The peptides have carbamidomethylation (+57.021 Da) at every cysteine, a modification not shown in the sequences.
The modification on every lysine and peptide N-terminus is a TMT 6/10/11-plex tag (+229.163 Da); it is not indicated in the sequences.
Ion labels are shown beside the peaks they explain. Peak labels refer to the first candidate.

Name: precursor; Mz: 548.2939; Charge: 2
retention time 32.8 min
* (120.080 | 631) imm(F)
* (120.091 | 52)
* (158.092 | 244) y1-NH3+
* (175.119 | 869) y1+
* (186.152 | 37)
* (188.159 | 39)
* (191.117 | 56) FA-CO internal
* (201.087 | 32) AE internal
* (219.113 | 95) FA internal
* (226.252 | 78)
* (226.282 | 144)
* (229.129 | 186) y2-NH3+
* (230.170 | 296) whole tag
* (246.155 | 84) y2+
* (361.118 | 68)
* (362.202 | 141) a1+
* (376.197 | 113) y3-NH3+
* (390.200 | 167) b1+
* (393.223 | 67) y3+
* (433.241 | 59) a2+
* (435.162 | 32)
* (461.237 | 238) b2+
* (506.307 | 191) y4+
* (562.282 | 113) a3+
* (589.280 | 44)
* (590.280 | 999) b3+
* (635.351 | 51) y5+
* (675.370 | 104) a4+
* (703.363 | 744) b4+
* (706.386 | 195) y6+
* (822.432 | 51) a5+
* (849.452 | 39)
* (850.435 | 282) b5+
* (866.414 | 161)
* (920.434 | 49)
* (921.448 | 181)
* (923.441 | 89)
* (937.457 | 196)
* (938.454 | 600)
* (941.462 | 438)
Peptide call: CAEIFAR (high, 99%)
Precursor error: -1.2 ppm | Share of listed intensity explained: 73% | Backbone bonds with an ion: 6 of 6 | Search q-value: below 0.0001 | Protein match: Phenylalanine--tRNA ligase beta subunit (FARSB, Q9NSD9) | Position in protein: 548-554 | Taxon: Homo sapiens | Observed mass: 1094.573 Da

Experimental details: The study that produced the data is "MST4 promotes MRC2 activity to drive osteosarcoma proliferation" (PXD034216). The sample was obtained from Homo sapiens. Experimental condition: strain: SaOS-2; material: osteosarcoma cells; tmt mix: MST4 overexpression and empty vector control, three replicates each. Protein digestion was performed with trypsin. MS/MS on Orbitrap Fusion, fragmentation by HCD.